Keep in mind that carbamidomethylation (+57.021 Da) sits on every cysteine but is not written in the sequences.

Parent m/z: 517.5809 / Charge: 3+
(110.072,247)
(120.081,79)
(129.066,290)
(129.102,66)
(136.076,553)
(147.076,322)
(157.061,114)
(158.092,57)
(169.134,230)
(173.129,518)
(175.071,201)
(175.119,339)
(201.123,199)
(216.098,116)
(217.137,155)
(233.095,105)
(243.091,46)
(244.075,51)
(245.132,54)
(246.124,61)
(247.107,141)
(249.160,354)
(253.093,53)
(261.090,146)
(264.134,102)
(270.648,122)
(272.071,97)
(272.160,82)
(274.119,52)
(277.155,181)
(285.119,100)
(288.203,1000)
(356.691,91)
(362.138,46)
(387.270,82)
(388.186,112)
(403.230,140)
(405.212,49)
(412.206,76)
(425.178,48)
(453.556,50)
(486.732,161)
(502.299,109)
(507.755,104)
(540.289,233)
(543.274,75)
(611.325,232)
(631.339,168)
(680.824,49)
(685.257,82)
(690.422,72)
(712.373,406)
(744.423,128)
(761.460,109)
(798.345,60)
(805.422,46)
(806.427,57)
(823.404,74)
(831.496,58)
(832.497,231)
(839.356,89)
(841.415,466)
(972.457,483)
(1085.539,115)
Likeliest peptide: SSQYLMETAHDLR
Estimated confidence: 99%
Modified residues: none
Calculated monoisotopic mass: 1549.7195 Da
Error: +0.9 ppm
Cleavages seen: 10 of 12
Precursor neutral mass: 1549.721 Da
Ions assigned:
- 110.072: imm(H)
- 136.076: imm(Y)
- 147.076: a2
- 157.061: b2-H2O
- 158.092: y1-NH3
- 175.071: b2
- 175.119: y1
- 216.098: int. SQ
- 217.137: int. LM-CO
- 233.095: int. ME-CO
- 245.132: int. LM
- 249.160: int. YL-CO
- 253.093: int. HD
- 261.090: int. ME
- 270.648: y4++
- 277.155: int. YL
- 285.119: b3-H2O
- 288.203: y2
- 356.691: y6++
- 362.138: int. MET
- 403.230: y3
- 405.212: int. QYL
- 412.206: y7-H2O++
- 425.178: int. TAHD
- 486.732: y8++
- 540.289: y4
- 543.274: y9++
- 611.325: y5
- 712.373: y6
- 823.404: y7-H2O
- 839.356: b7
- 841.415: y7
- 972.457: y8
- 1085.539: y9
Likely co-fragmented peptide: QCIEDVIR, charge 2, m/z 516.76; its peaks: y3 387.270, y4 502.299, y5 631.339, y6 744.423

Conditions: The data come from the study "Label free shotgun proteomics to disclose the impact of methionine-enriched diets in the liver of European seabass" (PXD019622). Biological source: Dicentrarchus labrax. The proteins had been digested by trypsin. The instrument was Q Exactive.